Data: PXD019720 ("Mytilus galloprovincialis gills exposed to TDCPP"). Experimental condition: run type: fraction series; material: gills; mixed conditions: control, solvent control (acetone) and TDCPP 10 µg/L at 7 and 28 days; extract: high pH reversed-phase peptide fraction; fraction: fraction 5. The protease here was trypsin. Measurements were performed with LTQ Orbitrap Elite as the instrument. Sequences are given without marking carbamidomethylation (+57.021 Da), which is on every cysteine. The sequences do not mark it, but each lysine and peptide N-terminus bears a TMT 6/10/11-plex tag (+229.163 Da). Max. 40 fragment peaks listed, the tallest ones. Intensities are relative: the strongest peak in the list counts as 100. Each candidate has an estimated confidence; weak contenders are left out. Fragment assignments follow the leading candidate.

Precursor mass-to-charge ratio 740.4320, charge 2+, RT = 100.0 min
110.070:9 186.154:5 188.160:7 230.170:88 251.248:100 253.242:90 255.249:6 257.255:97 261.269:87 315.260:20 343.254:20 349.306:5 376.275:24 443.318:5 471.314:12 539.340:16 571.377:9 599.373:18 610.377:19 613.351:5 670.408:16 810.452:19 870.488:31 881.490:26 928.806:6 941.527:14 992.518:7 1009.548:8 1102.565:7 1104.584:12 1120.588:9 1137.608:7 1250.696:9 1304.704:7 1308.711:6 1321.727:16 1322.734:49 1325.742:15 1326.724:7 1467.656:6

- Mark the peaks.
  whole tag 230.170, a1 315.260, b1 343.254, y1 376.275, a2 443.318, b2 471.314, y2 539.340, a3 571.377, b3 599.373, y3 610.377, b4 670.408, y5 810.452, b6 870.488, y6 881.490, b7 941.527, y7-NH3 992.518, y7 1009.548, b8 1104.584, y8-NH3 1120.588, y8 1137.608

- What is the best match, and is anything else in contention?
  * LQQAAEAYK, confident

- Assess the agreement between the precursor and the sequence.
  Using the theoretical m/z of 740.4322, one obtains an error of -0.3 ppm.

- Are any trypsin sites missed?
  The peptide contains none.